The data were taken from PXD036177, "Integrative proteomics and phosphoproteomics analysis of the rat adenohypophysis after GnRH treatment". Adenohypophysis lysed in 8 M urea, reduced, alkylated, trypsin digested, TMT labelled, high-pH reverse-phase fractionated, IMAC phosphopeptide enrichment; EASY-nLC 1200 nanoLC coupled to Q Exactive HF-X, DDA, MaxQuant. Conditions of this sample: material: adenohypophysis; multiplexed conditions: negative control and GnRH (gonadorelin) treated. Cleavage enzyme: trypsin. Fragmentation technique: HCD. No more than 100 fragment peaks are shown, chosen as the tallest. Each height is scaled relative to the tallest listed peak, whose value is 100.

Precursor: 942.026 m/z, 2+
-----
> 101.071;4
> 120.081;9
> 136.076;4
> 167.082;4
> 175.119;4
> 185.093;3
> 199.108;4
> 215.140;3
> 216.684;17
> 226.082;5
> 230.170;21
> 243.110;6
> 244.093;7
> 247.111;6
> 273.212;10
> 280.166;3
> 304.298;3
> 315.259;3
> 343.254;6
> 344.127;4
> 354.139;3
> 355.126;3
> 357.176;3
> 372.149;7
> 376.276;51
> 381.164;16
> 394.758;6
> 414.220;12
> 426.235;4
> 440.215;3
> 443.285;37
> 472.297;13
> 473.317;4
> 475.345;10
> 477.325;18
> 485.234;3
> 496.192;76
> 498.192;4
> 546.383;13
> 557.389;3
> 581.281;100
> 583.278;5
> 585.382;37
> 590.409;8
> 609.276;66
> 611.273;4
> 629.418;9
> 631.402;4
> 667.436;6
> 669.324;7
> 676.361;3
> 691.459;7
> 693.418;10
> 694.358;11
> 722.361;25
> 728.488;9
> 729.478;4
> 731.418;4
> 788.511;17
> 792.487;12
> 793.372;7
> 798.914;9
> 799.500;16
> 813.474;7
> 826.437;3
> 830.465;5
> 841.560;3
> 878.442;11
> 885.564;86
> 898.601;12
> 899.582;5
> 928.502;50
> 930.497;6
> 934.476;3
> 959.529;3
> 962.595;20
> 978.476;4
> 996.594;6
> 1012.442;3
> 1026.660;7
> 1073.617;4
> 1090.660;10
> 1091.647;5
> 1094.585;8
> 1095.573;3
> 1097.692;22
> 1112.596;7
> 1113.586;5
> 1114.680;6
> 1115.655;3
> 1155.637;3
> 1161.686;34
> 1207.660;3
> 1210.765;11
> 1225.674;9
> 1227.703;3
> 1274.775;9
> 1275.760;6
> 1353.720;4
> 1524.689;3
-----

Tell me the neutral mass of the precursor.
Result 1882.037 Da; calc: (m/z − 1.00728) × 2.

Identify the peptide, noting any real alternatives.
[TMT6plex]-C[Trioxidation]DIIAQGIVM[Oxidation]AVK[TMT6plex]
ID confidence: 0.90
Other possibilities: none found

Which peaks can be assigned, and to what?
a_3 (581.281) | b_2 (496.192) | b_3 (609.276) | y_1 (376.276) | y_9 (1161.686) | b_4 (722.361) | y_9-CH4SO (1097.692) | cleaved tag (230.170) | y_7 (962.595) | b_1 (381.164) | y_3 (546.383) | y_5 (792.487) | y_8 (1090.660) | y_2 (475.345) | y_4 (693.418) | y_10 (1274.775) | y_5-CH4SO (728.488) | y_4-CH4SO (629.418) | b_7 (978.476) | Imm-Q (101.071) | y_8-NH3 (1073.617)

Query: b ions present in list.
b1, b2, b3, b4 and b7.

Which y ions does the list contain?
y1, y2, y3, y4, y5, y7, y8, y9 and y10.